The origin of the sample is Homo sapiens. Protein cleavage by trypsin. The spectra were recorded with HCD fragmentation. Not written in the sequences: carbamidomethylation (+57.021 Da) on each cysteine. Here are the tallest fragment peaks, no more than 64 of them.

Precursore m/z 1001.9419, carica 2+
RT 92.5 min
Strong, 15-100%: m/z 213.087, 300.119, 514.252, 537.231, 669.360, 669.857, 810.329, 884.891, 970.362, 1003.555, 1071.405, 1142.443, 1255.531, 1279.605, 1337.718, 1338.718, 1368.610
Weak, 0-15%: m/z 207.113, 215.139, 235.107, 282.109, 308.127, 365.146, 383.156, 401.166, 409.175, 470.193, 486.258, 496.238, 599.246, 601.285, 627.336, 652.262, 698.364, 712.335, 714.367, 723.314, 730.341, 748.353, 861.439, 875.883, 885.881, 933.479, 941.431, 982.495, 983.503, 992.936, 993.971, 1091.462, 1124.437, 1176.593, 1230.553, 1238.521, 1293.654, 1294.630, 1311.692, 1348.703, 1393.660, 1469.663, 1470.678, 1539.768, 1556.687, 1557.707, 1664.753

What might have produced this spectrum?
FSPDSTLLATCSADQ[Deamidated]TCK
Estimated confidence: 0.99

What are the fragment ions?
207.113	a2
213.087	int. PD
215.139	int. TL
235.107	b2
282.109	int. SPD-H2O
300.119	int. SPD
401.166	int. PDST
514.252	int. PDSTL
537.231	y4
627.336	int. PDSTLL
652.262	y5
730.341	b7-H2O
748.353	b7
810.329	y7
861.439	b8
875.883	y16-H2O^2
884.891	y16^2
970.362	y8
992.936	precursor-H2O^2
1071.405	y9
1124.437	y10-H2O
1142.443	y10
1255.531	y11
1368.610	y12
1469.663	y13
1470.678	y13 M+1
1556.687	y14